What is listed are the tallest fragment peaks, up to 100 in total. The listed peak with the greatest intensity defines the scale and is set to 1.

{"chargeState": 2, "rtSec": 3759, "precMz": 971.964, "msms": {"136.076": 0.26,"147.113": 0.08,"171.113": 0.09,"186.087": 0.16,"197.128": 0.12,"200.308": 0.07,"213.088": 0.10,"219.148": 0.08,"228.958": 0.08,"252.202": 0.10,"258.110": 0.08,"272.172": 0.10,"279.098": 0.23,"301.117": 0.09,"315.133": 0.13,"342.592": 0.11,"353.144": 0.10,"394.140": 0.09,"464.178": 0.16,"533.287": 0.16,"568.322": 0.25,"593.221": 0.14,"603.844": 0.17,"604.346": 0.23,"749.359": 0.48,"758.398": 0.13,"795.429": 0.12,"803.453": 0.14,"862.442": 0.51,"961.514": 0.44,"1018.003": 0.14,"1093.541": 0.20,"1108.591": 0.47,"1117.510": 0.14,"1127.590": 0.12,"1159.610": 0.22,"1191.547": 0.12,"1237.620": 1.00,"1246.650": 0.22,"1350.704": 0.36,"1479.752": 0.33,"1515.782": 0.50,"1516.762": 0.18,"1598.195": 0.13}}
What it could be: {"YDGQEIEFVISEFNPR": "99%"}
Formula: C88H127N21O29
From protein: 4-hydroxy-3-methylbut-2-enyl diphosphate reductase (ispH, B0MJ43)
Protein's organism: Anaerostipes caccae
Assigned peaks: imm(Y) 136.08, GQ internal 186.09, QE internal 258.11, y2 272.17, b2 279.10, DGQ internal 301.12, GQE internal 315.13, b4 464.18, y4 533.29, b5 593.22, y6 749.36, y7 862.44, y8 961.51, y10 1237.62, y11 1350.70, y12 1479.75

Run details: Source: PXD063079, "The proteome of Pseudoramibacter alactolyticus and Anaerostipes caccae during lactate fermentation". Species in the dataset: Anaerostipes caccae and Pseudoramibacter alactolyticus. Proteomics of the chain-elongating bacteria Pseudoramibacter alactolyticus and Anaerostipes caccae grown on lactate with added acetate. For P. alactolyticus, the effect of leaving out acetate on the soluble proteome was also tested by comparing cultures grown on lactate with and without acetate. Sample conditions: material: cells; time: mid-exponential phase. Digestion: trypsin. Precursors were fragmented using HCD; instrument: Q Exactive.